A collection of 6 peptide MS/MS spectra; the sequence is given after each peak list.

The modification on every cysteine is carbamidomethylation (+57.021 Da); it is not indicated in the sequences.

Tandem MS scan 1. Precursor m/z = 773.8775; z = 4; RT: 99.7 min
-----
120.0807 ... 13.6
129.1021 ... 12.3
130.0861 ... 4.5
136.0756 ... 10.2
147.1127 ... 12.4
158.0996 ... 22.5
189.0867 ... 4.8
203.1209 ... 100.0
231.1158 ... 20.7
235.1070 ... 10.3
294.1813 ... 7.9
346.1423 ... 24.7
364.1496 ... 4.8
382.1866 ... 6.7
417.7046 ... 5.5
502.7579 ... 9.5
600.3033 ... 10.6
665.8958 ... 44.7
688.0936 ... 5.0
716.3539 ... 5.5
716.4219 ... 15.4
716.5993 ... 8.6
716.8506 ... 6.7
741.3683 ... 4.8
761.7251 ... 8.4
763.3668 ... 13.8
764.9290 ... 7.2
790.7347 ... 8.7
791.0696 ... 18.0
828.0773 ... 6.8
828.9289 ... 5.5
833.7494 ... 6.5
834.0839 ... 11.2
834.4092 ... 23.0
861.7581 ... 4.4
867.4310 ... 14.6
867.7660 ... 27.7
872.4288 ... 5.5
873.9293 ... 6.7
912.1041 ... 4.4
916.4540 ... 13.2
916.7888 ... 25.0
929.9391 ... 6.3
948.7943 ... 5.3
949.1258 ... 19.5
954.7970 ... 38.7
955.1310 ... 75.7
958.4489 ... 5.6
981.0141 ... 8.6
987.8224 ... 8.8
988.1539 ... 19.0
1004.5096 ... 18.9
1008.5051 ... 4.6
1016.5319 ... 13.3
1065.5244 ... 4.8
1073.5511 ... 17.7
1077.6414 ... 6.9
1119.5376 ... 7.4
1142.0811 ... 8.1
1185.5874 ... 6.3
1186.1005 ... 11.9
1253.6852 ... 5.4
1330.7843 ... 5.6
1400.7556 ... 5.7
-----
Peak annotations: y(1) at 147.1127, y(4) at 600.3033, y(5) at 763.3668, y(5)^2 at 382.1866, y(6) at 834.4092, y(6)^2 at 417.7046, y(8) at 1004.5096, y(8)^2 at 502.7579, y(9) at 1119.5376, y(16)^2 at 981.0141, y(17)^2 at 1016.5319, y(18)^2 at 1073.5511, y(19)^2 at 1142.0811, y(19)^3 at 761.7251, y(20)^3 at 790.7347, y(21)^3 at 833.7494, y(22)^3 at 867.4310, y(23)^3 at 916.4540, y(24)^3 at 954.7970, y(24)^4 at 716.3539, y(25)^3 at 987.8224, b(2) at 231.1158, b(3) at 346.1423, y(1)-H2O at 129.1021, y(1)-NH3 at 130.0861, a(2) at 203.1209, internal AY at 235.1070, internal DFT at 364.1496, imm F at 120.0807, imm Y at 136.0756, y(24)^4 isotope at 716.5993, y(24)^4 2nd isotope at 716.8506, y(20)^3 isotope at 791.0696, y(21)^3 isotope at 834.0839, y(22)^3 isotope at 867.7660, y(23)^3 isotope at 916.7888, y(24)^3 isotope at 955.1310, y(25)^3 isotope at 988.1539
Call: MVDFTESHNASIMRQLLDGLAYCHRK [almost certain]

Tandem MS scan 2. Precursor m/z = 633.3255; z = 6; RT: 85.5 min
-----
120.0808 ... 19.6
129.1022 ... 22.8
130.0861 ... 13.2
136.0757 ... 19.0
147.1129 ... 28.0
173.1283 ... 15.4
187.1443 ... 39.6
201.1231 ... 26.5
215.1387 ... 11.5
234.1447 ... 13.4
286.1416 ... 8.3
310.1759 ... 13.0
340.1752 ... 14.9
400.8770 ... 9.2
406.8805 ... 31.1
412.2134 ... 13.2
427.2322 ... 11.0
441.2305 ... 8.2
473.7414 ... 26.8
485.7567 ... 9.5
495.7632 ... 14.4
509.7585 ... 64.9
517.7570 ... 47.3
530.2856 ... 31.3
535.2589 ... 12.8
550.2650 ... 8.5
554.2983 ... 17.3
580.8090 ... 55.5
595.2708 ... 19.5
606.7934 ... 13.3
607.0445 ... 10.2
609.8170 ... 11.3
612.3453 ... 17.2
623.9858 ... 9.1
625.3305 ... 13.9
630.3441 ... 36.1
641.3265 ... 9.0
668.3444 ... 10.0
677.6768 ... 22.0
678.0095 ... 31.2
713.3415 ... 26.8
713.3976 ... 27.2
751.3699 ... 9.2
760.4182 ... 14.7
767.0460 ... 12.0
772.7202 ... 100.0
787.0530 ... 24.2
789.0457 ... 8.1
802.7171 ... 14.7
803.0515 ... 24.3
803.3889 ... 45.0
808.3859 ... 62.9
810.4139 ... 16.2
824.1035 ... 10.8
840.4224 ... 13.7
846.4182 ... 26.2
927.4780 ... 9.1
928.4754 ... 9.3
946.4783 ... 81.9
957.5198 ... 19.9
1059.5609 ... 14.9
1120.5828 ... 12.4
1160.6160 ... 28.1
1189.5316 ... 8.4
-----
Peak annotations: y(1) at 147.1129, y(2) at 234.1447, y(6) at 760.4182, y(8) at 946.4783, y(8)^2 at 473.7414, y(9) at 1059.5609, y(9)^2 at 530.2856, y(10) at 1160.6160, y(10)^2 at 580.8090, y(11)^2 at 630.3441, b(8)^2 at 517.7570, b(10)^3 at 412.2134, b(17)^3 at 713.3415, b(20)^3 at 808.3859, y(1)-H2O at 129.1022, y(1)-NH3 at 130.0861, y(8)-H2O at 928.4754, internal LGD at 286.1416, imm F at 120.0808
Call: RHRNM(+15.99)SVHLSPCFRDVELGDIVTIGECRPLSK [highly likely]

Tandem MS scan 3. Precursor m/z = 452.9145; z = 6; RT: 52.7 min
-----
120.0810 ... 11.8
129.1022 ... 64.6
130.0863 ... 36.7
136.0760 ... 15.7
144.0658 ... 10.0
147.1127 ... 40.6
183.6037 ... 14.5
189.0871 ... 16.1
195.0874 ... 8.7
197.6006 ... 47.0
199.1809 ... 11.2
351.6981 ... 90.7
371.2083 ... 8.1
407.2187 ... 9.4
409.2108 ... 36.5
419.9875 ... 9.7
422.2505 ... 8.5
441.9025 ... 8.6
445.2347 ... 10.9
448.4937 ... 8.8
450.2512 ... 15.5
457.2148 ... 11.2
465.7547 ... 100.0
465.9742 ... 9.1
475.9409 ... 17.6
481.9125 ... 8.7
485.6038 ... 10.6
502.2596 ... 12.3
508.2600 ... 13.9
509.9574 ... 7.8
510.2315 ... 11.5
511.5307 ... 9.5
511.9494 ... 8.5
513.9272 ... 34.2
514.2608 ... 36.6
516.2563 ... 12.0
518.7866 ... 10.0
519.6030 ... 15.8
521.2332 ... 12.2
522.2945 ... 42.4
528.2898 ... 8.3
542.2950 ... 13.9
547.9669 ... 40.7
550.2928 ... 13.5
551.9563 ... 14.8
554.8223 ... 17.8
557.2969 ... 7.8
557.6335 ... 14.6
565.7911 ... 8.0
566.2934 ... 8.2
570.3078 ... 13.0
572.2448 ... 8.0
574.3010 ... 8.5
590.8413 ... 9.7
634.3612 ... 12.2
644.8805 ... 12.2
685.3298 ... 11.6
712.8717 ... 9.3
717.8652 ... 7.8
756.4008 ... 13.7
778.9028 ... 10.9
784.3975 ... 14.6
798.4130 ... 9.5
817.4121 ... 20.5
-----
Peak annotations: y(1) at 147.1127, y(6)^2 at 351.6981, y(7) at 817.4121, y(7)^2 at 409.2108, y(8)^2 at 465.7547, y(9)^2 at 522.2945, y(13)^3 at 485.6038, b(5) at 510.2315, b(9)^2 at 516.2563, b(10)^2 at 565.7911, b(14)^2 at 778.9028, b(14)^3 at 519.6030, b(15)^3 at 557.2969, y(1)-H2O at 129.1022, y(1)-NH3 at 130.0863, b(13)-H2O^2 at 712.8717, a(2) at 189.0871, internal ERGN at 457.2148, internal HRDV at 508.2600, internal LDER at 514.2608, b(15)^3 isotope at 557.6335, b(10)^2 isotope at 566.2934
Call: DTHGVIHRDVKPSNILLDERGNVK [highly likely]

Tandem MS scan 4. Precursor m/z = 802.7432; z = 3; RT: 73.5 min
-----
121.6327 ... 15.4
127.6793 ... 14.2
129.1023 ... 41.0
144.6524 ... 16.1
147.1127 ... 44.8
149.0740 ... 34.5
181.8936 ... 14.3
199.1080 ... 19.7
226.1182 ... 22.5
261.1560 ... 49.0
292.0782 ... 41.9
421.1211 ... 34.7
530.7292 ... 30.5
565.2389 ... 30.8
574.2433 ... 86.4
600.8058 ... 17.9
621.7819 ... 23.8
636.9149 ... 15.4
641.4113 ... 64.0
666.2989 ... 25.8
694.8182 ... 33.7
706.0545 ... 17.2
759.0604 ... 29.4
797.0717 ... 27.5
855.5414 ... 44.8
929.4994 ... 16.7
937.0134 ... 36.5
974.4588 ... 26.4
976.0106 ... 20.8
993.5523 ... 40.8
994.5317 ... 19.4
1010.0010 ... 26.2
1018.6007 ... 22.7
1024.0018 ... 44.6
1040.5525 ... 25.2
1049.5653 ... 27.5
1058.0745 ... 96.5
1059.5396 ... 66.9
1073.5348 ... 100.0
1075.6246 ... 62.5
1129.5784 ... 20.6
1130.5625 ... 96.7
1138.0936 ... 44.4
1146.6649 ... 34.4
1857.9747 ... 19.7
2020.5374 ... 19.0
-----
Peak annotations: y(1) at 147.1127, y(2) at 261.1560, y(16)^2 at 937.0134, y(17)^2 at 993.5523, y(18)^2 at 1058.0745, y(19)^2 at 1138.0936, y(19)^3 at 759.0604, b(2) at 292.0782, b(3) at 421.1211, b(16)^2 at 974.4588, b(17)^2 at 1024.0018, b(18)^2 at 1073.5348, b(19)^2 at 1130.5625, y(1)-H2O at 129.1023, y(18)-NH3^2 at 1049.5653, y(19)-NH3^2 at 1129.5784, precursor-NH3^3 at 797.0717
Call: MCEIITRDVTNSELREVVNK [highly likely]

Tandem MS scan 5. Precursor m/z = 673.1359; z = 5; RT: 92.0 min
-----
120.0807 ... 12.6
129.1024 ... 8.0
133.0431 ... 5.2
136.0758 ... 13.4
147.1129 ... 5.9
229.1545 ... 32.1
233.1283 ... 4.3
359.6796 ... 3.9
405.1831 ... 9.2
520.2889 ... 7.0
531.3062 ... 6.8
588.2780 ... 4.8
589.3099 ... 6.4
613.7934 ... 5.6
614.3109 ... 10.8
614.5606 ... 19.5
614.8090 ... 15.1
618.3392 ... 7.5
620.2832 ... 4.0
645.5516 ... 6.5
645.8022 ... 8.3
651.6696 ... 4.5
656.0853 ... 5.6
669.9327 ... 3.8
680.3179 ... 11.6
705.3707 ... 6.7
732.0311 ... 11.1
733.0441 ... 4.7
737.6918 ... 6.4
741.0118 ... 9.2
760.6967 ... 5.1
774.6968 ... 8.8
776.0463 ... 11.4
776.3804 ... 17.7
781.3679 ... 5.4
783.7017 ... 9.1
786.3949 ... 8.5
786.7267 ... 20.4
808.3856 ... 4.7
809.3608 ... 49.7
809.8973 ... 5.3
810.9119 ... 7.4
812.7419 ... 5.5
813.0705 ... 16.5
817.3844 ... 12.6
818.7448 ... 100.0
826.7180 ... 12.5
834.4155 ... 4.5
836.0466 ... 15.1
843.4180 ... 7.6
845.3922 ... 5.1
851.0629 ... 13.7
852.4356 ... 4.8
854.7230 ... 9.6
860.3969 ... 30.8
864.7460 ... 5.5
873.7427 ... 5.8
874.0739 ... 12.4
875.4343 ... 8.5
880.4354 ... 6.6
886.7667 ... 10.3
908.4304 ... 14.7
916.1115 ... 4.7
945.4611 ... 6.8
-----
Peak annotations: y(1) at 147.1129, y(4) at 531.3062, y(5) at 618.3392, y(6) at 705.3707, y(7) at 834.4155, y(19)^3 at 786.3949, y(20)^3 at 818.7448, b(4) at 520.2889, b(5) at 680.3179, b(6) at 809.3608, b(6)^2 at 405.1831, b(7) at 908.4304, b(20)^3 at 843.4180, y(1)-H2O at 129.1024, y(7)-NH3 at 817.3844, a(6) at 781.3679, a(7) at 880.4354, imm C(cam) at 133.0431, imm Y at 136.0758, y(19)^3 isotope at 786.7267
Call: SRIYCEVPYIEQAYRRLSQDESSMRPK [highly likely]

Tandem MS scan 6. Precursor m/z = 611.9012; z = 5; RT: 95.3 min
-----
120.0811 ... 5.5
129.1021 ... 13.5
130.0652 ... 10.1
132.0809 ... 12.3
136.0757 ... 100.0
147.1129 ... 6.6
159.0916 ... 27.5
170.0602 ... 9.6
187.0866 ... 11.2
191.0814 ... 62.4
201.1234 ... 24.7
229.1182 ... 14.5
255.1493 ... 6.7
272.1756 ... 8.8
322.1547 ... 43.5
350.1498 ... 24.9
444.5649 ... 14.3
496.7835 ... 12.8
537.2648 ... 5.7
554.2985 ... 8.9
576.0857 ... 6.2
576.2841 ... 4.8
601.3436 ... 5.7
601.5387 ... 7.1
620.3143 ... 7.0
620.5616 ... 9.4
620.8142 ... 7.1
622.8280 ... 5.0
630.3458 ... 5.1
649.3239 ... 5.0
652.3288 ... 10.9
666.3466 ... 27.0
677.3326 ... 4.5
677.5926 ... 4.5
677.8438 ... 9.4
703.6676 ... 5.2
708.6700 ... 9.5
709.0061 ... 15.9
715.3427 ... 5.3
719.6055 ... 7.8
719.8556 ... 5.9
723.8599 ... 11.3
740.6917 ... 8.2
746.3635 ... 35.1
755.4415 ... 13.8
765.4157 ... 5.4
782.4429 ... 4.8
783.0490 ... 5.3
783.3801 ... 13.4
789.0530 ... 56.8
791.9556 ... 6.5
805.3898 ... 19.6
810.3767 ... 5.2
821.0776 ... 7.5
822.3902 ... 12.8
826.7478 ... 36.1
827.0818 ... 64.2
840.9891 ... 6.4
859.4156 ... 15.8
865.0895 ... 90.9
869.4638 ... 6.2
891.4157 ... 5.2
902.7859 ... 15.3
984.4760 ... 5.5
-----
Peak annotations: y(1) at 147.1129, y(8)^2 at 496.7835, y(9)^2 at 554.2985, y(10)^2 at 622.8280, y(11)^3 at 444.5649, y(13)^3 at 537.2648, y(15)^2 at 891.4157, y(17)^3 at 708.6700, y(18)^3 at 746.3635, y(19)^3 at 789.0530, y(20)^3 at 826.7478, y(21)^3 at 865.0895, y(22)^3 at 902.7859, b(2) at 350.1498, b(10)^2 at 666.3466, b(11)^2 at 723.8599, b(12)^2 at 805.3898, y(1)-H2O at 129.1021, y(2)-NH3 at 201.1234, b(11)-NH3^2 at 715.3427, a(2) at 322.1547, internal LD at 229.1182, imm Y at 136.0757, imm W at 159.0916, y(17)^3 isotope at 709.0061, y(20)^3 isotope at 827.0818
Call: YWLDIQLRWGDYDSHDVERYARAK [almost certain]

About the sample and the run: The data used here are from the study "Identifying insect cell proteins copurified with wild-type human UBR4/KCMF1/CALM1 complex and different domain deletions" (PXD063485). Sample origin: Trichoplusia ni. Sample details: strain: High Five cells; material: purified recombinant human UBR4/KCMF1/CALM1 complex with copurified insect proteins; extract: HisTrap affinity and size-exclusion purification. Digestion enzyme: trypsin. Peptides were fragmented with HCD and the spectra were recorded on Orbitrap Exploris 480.